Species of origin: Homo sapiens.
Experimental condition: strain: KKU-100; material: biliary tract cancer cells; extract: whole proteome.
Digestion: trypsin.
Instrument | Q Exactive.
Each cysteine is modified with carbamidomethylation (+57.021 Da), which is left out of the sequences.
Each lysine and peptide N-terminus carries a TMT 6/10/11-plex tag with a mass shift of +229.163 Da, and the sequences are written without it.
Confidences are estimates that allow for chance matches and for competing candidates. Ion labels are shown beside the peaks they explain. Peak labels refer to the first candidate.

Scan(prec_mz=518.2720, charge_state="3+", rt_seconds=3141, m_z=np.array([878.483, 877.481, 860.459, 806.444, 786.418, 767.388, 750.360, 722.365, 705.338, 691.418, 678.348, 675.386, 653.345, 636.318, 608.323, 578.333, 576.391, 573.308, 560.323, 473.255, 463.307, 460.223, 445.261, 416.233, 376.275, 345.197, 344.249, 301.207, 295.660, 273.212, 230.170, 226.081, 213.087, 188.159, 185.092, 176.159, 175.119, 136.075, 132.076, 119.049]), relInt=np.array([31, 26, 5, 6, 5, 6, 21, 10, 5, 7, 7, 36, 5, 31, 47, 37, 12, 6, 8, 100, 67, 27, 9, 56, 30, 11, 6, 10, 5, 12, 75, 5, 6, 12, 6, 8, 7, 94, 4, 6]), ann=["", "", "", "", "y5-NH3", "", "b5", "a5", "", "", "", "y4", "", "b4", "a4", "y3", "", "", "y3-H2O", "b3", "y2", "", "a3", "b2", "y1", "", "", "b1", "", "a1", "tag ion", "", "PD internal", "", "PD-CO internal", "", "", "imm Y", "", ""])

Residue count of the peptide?
The peptide is 10 residues long.

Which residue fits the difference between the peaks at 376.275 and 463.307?
The spacing of 87.032 matches serine (S), whose residue mass is 87.032.

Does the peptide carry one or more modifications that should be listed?
No modification to report.

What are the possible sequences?
ADGYNQPDSK - 99%

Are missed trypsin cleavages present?
Missed sites: 0.

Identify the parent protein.
Heterogeneous nuclear ribonucleoprotein Q (SYNCRIP, O60506), residues 567 to 576 (shared; other genes: 1).